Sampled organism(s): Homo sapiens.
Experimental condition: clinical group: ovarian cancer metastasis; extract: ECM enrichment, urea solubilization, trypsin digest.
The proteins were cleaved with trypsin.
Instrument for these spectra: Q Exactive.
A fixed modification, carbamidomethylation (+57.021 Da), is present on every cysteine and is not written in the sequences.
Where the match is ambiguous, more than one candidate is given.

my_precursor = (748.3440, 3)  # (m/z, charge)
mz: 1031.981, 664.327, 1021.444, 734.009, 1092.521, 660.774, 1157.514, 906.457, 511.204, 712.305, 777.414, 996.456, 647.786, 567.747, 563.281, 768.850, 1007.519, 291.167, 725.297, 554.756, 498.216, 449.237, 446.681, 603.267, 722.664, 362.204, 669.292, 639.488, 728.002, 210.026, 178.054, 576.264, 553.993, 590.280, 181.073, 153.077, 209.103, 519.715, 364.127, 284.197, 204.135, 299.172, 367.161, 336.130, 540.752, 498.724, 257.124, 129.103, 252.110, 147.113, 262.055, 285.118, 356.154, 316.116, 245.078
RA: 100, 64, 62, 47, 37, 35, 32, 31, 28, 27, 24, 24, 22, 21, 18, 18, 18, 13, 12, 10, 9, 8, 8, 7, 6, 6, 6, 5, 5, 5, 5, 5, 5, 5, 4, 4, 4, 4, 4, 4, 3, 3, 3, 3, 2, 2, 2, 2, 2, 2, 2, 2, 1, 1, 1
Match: (+43.01)-HAEQERDELADEITNSASGK (favoured, 80%)
Marked peaks: 129.10 y1-H2O | 147.11 y1 | 153.08 a1 | 181.07 b1 | 204.14 y2 | 245.08 internal DE | 252.11 b2 | 291.17 y3 | 316.12 internal ADE | 362.20 y4 | 446.68 b7-NH3++ | 449.24 y5 | 511.20 b8-NH3++ | 519.72 b8++ | 563.28 y6 | 567.75 b9-NH3++ | 576.26 b9++ | 603.27 b10-NH3++ | 660.77 b11-NH3++ | 664.33 y7 | 669.29 b11++ | 725.30 b12-NH3++ | 777.41 y8 | 906.46 y9 | 996.46 y18++ | 1031.98 y19++ | 1092.52 y11